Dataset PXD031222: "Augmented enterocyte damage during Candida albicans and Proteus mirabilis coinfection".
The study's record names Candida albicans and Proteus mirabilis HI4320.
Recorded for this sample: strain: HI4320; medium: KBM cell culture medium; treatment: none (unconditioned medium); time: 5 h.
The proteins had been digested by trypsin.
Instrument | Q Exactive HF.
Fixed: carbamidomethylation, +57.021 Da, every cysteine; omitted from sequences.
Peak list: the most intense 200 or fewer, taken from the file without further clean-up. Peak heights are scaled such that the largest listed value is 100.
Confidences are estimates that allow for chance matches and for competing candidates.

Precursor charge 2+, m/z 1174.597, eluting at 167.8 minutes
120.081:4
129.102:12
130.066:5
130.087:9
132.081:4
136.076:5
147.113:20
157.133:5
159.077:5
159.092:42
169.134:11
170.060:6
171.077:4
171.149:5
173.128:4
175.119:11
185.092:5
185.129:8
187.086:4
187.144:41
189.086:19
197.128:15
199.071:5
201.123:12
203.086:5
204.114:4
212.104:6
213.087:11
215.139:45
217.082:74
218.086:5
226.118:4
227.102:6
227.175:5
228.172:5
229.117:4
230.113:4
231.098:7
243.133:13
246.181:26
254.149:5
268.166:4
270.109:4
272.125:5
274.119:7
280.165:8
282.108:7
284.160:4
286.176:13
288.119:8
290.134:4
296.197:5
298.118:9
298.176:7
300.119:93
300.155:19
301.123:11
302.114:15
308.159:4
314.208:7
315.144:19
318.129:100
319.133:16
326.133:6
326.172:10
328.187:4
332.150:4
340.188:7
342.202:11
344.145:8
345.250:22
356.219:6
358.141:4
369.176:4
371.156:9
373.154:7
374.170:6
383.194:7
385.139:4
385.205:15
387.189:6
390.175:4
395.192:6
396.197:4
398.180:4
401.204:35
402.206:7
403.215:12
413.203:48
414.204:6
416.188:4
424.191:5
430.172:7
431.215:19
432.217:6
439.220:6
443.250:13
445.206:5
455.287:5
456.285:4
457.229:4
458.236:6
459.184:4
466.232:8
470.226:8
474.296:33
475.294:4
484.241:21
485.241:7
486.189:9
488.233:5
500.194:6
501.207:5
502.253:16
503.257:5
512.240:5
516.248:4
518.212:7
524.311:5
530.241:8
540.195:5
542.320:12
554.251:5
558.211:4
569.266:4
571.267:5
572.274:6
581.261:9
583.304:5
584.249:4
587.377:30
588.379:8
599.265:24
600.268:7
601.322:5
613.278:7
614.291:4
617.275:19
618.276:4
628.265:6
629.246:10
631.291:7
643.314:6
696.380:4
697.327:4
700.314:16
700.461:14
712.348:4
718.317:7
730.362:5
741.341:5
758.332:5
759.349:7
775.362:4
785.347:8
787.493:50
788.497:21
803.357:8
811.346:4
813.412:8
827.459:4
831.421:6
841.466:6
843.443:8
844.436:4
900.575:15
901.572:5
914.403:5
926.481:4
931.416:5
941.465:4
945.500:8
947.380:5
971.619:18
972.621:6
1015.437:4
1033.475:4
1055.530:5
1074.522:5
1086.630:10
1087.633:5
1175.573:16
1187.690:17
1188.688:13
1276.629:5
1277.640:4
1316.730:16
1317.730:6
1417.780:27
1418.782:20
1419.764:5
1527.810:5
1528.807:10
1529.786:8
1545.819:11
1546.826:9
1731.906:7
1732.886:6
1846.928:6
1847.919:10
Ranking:
- SETLADWQTETDAISLLEVVK - 0.99
Modified residues: none | Explained intensity: 68% | Cleavages seen: 19 of 20 | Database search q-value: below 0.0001 | Source protein: NAD-dependent malic enzyme (maeA, B4ESY2) | Position in protein: 359-379 | Observed mass: 2347.179 Da | Stretches of unproven order: S1-E2
Peak assignments:
ion	m/z
y1-H2O+	129.102
y1-NH3+	130.087
y1+	147.113
internal-LA-CO	157.133
imm W	159.092
internal-IS-CO	173.128
internal-LA	185.129
internal-TL-CO	187.144
a2+	189.086
internal-TL-H2O	197.128
b2-H2O+	199.071
internal-IS	201.123
internal-QT-H2O	212.104
internal-ET-H2O	213.087
internal-TL	215.139
b2+	217.082
b2+ iso1	218.086
internal-LL	227.175
y2-H2O+	228.172
internal-EV	229.117
internal-QT	230.113
internal-ET	231.098
internal-LE	243.133
y2+	246.181
internal-TLA-H2O	268.166
internal-TDA-H2O	270.109
internal-DW-CO	274.119
internal-TLA	286.176
internal-TDA	288.119
a3+	290.134
internal-ISL-H2O	296.197
b3-H2O+	300.119
internal-LAD	300.155
b3-H2O+ iso1	301.123
internal-DW	302.114
internal-ISL	314.208
internal-WQ	315.144
b3+	318.129
b3+ iso1	319.133
internal-EVV	328.187
internal-LEV	342.202
y3+	345.250
internal-LLE	356.219
internal-DAIS	387.189
internal-TLAD	401.204
internal-TLAD iso1	402.206
a4+	403.215
b4-H2O+	413.203
b4-H2O+ iso1	414.204
internal-DWQ	430.172
b4+	431.215
b4+ iso1	432.217
internal-SLLE	443.250
internal-LLEV	455.287
y4+	474.296
b5-H2O+	484.241
b5-H2O+ iso1	485.241
internal-ADWQ	501.207
b5+	502.253
b5+ iso1	503.257
y5+	587.377
y5+ iso1	588.379
b6-H2O+	599.265
b6-H2O+ iso1	600.268
b6+	617.275
b6+ iso1	618.276
y6+	700.461
a7+	775.362
b7-H2O+	785.347
y7+	787.493
y7+ iso1	788.497
b7+	803.357
y8+	900.575
y8+ iso1	901.572
b8+	931.416
y9+	971.619
y9+ iso1	972.621
b9-NH3+	1015.437
y10+	1086.630
y10+ iso1	1087.633
y11+	1187.690
y11+ iso1	1188.688
y12+	1316.730
y12+ iso1	1317.730
y13+	1417.780
y13+ iso1	1418.782
y14-NH3+	1528.807
y15+	1731.906
y16+	1846.928
y16+ iso1	1847.919